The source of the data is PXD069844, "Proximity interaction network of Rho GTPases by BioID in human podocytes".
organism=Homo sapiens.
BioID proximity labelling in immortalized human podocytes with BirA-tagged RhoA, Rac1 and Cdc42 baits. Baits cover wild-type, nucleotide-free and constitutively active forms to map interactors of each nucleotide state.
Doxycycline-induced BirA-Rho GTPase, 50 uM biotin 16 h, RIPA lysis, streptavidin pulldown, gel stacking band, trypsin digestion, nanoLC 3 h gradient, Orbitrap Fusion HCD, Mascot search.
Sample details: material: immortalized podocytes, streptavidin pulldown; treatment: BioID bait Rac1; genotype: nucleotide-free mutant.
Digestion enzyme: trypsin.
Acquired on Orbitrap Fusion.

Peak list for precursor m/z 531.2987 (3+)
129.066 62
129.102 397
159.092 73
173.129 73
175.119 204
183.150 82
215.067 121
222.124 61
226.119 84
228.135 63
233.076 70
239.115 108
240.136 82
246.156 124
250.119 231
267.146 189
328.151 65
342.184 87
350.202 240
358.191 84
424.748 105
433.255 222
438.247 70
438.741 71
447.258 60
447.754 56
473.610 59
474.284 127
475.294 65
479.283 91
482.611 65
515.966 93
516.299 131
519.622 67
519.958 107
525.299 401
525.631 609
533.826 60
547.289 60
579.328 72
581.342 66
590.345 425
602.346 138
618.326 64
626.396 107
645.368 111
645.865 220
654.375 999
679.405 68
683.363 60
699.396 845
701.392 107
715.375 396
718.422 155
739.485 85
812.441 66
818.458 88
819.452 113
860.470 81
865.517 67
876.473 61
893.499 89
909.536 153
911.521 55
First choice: [Formyl]-QKQNRPIPQWIR
Estimated probability: 85%
Calculated mass: 1590.8743 Da
Precursor mass error: -0.0 ppm
Explained intensity: 57%
Bond coverage: 8 of 11
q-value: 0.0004
Assignments:
654.375 y(10)^2
699.396 y(5)
525.631 p-NH3^3
590.345 y(9)^2
525.299 p-H2O^3
350.202 y(5)^2
645.865 y(10)-NH3^2
175.119 y(1)
267.146 b(2)-H2O
718.422 y(11)^2
909.536 y(7)
602.346 y(4)
474.284 y(3)
479.283 y(11)^3
893.499 b(7)
342.184 b(5)^2
226.119 int(PQ)
159.092 immonium W
438.741 b(7)-NH3^2
438.247 b(7)-H2O^2
129.066 a(1)
876.473 b(7)-NH3
683.363 b(5)
447.258 b(7)^2